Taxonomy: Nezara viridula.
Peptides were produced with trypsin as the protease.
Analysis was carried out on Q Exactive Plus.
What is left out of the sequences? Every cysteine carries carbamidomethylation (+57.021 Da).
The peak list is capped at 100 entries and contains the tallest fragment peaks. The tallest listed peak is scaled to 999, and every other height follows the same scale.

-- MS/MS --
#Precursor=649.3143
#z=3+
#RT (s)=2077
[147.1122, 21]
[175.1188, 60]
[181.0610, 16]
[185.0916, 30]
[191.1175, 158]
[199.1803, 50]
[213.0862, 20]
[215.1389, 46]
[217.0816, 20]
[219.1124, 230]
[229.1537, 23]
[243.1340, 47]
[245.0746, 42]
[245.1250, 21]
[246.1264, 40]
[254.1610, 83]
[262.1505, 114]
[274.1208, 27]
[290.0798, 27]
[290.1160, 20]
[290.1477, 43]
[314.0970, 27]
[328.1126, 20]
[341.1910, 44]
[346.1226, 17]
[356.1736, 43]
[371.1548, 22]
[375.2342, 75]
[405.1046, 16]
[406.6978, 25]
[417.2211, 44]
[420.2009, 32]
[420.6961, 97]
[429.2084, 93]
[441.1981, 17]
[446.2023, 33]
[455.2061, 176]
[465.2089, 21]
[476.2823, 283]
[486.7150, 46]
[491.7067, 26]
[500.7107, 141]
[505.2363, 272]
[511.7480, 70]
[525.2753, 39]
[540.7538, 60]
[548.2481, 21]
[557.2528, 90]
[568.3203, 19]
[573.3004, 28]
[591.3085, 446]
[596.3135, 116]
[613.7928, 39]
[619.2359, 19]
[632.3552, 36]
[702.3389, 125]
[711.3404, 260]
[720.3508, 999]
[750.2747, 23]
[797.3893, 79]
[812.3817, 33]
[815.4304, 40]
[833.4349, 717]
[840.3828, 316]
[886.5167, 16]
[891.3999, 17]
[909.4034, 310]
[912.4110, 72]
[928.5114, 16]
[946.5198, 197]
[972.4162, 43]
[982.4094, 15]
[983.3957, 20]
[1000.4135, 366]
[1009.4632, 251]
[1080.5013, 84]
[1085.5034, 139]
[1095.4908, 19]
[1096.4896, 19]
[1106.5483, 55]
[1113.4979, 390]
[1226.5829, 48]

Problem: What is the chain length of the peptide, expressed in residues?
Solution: A total of 17 residues.

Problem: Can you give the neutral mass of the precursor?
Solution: First m/z − 1.00728, then × 3: 1944.921 Da.

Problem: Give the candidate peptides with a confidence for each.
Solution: {"RPSPSADECLIEDTLSR": 0.99}

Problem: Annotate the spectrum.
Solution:
175.1188,y1+
262.1505,y2+
375.2342,y3+
476.2823,y4+
591.3085,y5+
720.3508,y6+
833.4349,y7+
417.2211,y7++
946.5198,y8+
1106.5483,y9+
254.1610,b2+
341.1910,b3+
525.2753,b5+
596.3135,b6+
711.3404,b7+
356.1736,b7++
840.3828,b8+
420.6961,b8++
1000.4135,b9+
500.7107,b9++
1113.4979,b10+
557.2528,b10++
1226.5829,b11+
613.7928,b11++
245.1250,y2-NH3+
573.3004,y5-H2O+
702.3389,y6-H2O+
815.4304,y7-H2O+
928.5114,y8-H2O+
290.1477,b6-NH3++
982.4094,b9-H2O+
983.3957,b9-NH3+
491.7067,b9-H2O++
1095.4908,b10-H2O+
548.2481,b10-H2O++
568.3203,a6+
972.4162,a9+
1085.5034,a10+
185.0916,int. PS
215.1389,int. TL
217.0816,int. DT
243.1340,int. IE
245.0746,int. DE
246.1264,int. CL-CO
274.1208,int. CL
290.0798,int. EC
328.1126,int. EDT-H2O
346.1226,int. EDT
371.1548,int. PSAD
405.1046,int. DEC
1096.4896,b10-H2O+ iso1

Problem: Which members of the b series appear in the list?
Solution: b2, b3, b5, b6, b7, b8, b9, b10 and b11.

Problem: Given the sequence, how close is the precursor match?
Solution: Theory gives m/z 649.3143; the error is then 0.0 ppm.

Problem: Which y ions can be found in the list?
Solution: y1, y2, y3, y4, y5, y6, y7, y8 and y9.

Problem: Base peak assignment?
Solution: For m/z 720.3508, the assignment is y6+: the last 6 residues (EDTLSR), charge 1+.